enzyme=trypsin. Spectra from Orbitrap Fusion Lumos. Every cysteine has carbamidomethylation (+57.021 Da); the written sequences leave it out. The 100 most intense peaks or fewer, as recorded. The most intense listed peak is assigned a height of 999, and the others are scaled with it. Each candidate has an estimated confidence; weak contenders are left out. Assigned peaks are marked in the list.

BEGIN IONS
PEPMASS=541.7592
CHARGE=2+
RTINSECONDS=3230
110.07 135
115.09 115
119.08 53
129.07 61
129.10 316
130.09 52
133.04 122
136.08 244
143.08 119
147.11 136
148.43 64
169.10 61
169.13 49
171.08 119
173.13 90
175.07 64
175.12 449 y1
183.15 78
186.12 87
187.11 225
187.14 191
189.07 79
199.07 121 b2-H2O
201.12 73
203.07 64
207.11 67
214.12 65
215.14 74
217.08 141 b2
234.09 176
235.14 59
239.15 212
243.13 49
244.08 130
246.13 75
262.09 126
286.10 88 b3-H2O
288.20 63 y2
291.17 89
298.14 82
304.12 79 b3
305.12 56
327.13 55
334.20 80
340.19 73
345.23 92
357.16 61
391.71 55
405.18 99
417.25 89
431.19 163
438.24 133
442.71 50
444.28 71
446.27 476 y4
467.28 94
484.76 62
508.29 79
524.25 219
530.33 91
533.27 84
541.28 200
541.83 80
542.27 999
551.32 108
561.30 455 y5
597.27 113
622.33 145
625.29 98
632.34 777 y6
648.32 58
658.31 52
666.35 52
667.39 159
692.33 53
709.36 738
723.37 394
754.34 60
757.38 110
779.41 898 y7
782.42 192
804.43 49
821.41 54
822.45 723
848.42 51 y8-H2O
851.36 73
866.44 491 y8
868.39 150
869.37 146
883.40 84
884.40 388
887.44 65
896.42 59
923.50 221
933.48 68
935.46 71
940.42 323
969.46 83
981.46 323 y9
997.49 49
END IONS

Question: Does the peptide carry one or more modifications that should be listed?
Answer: Yep: deamidation on N2.

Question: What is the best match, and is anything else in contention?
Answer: TN(deam)SFADSAIR, 0.99

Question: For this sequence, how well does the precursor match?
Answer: m/z (calc) = 541.7593; error = -0.1 ppm.

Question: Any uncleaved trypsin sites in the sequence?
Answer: No, none.